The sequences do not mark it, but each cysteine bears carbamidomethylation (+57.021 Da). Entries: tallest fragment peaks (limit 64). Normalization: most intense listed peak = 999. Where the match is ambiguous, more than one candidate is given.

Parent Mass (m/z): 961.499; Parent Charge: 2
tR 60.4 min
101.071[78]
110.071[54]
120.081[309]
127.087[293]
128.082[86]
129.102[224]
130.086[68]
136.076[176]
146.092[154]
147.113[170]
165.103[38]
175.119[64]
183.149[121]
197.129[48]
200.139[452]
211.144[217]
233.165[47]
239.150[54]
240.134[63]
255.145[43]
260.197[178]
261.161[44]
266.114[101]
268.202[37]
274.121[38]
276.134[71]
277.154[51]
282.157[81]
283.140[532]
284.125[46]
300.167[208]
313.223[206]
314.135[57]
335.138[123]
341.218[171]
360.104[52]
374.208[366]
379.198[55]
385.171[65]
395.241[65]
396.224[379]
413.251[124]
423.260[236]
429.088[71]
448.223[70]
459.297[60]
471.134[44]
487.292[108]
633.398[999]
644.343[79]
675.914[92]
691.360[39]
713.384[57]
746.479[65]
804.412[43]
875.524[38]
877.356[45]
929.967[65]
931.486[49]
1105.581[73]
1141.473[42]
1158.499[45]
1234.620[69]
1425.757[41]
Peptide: [+43.0058]-QKLFQEDDEIPLYLK (confident)
Chemical formula: C88H136N20O28
Theoretical neutral mass: 1920.9833 Da
Explained intensity: 63%
Protein match: Cytochrome c oxidase subunit 7A2, mitochondrial (COX7A2, P14406)
Protein's organism: Homo sapiens
Stretches of unproven order: Q1-K2, F4-Q5, P11-L12
Ions assigned: y1 = 147.113 | y2 = 260.197 | y3 = 423.260 | y5 = 633.398 | y6 = 746.479 | y7 = 875.524 | y9 = 1105.581 | y10 = 1234.620 | b2 = 300.167 | b3 = 413.251 | y1-H2O = 129.102 | y1-NH3 = 130.086 | b2-H2O = 282.157 | b2-NH3 = 283.140 | b3-H2O = 395.241 | b3-NH3 = 396.224 | b9-H2O = 1158.499 | int IP-CO = 183.149 | int IP = 211.144 | int LF-CO = 233.165 | int LF = 261.161 | int FQ = 276.134 | int LY = 277.154 | int EDD = 360.104 | int PLY = 374.208 | int IPLY = 487.292 | Imm-Q = 101.071 | Imm-F = 120.081 | Imm-Y = 136.076

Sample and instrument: The sample was sourced from Homo sapiens. The sample: clinical group: histologically normal; time: adult; material: CD4+ T cells; extract: SDS-PAGE gel protein fractionation; method: gel fractionation, LTQ Orbitrap Velos; fraction: 04. Protease used: trypsin. Peptide fragmentation: HCD.